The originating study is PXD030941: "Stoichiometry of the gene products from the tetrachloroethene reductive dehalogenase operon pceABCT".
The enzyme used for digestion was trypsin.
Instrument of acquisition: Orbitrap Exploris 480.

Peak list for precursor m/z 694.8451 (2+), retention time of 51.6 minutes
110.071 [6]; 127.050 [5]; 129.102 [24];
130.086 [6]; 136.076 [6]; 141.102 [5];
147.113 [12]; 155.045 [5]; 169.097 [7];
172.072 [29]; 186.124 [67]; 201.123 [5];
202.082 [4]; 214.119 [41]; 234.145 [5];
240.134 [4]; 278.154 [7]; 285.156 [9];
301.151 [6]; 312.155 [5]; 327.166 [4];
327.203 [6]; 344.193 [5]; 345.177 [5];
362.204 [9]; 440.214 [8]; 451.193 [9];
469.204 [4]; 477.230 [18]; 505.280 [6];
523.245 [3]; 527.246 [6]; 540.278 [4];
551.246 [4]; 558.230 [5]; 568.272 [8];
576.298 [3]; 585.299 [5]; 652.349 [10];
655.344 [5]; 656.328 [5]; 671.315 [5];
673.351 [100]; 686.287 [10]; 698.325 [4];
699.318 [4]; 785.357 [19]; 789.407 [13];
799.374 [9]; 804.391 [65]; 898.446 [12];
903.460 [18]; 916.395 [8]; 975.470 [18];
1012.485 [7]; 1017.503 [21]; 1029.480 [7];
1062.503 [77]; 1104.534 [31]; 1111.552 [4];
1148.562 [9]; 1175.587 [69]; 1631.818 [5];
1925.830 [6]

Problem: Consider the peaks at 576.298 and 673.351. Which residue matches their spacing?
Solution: The observed gap, 97.053, agrees with the residue mass of proline (P), 97.053.

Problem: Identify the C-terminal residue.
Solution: Lysine, written K.

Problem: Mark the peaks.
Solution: 147.113 y1 +K; 234.145 y2 +S; 362.204 y3 +Q; 477.230 y4 +D; 576.298 y5 +V; 673.351 y6 +P; 804.391 y7 +M; 903.460 y8 +V; 1017.503 y9 +N; 1104.534 y10 +S; 172.072 b2 +GN; 285.156 b3 +L; 585.299 b6 +SNV; 129.102 y1-H2O; 130.086 y1-NH3; 344.193 y3-H2O; 345.177 y3-NH3; 655.344 y6-H2O; 656.328 y6-NH3; 155.045 b2-NH3; 469.204 b5-NH3; 568.272 b6-NH3; 698.325 b7-H2O; 699.318 b7-NH3; 186.124 int NV-CO; 201.123 int LS; 202.082 int SN; 214.119 int NV; 301.151 int SNV; 312.155 int PVD; 440.214 int PVDQ; 527.246 int PVDQS

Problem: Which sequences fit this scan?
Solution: {"GNLSNVMPVDQSK": "99%"}

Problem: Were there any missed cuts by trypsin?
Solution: No missed sites.

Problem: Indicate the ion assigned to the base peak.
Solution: Identity of m/z 673.351: y6 - the last 6 residues (PVDQSK), charge 1+.